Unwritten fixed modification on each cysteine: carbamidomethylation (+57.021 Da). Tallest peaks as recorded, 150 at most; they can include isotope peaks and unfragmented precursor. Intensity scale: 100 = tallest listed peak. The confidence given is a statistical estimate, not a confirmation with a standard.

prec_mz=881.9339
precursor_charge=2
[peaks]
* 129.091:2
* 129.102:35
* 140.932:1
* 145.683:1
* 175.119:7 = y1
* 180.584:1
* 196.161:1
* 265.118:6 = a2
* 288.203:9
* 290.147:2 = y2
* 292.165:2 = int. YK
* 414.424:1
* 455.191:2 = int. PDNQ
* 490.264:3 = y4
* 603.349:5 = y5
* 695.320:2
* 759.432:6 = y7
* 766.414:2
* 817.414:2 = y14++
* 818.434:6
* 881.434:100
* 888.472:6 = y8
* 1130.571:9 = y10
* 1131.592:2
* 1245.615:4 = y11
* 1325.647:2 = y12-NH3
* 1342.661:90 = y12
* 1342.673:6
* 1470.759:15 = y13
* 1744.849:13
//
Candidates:
- EYKPDNQEGVIVTDR - high, 99%
Mass error: -0.1 ppm | Matched intensity: 47% | Backbone bonds with an ion: 11 of 14 | Protein: Probable cytosolic iron-sulfur protein assembly protein Ciao1 (LOC113504425, A0A7E5WPA0) | Taxon: Trichoplusia ni | Neutral mass: 1761.853 Da | Order taken from the database: N6-Q7, G9-V10, V12-T13

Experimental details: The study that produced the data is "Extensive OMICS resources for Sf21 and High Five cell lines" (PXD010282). Organisms in this study: Spodoptera frugiperda and Trichoplusia ni. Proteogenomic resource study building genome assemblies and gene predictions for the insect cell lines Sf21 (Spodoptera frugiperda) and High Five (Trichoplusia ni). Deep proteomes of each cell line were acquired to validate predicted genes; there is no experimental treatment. Sample details: strain: High Five; material: cells; extract: tryptic peptides, high pH reversed-phase prefractionated; method: MaxQuant Andromeda peak list, HCD FTMS. For digestion, trypsin was used. Peaks come from MaxQuant's processed lists, in which most multiply charged fragments are given as 1+.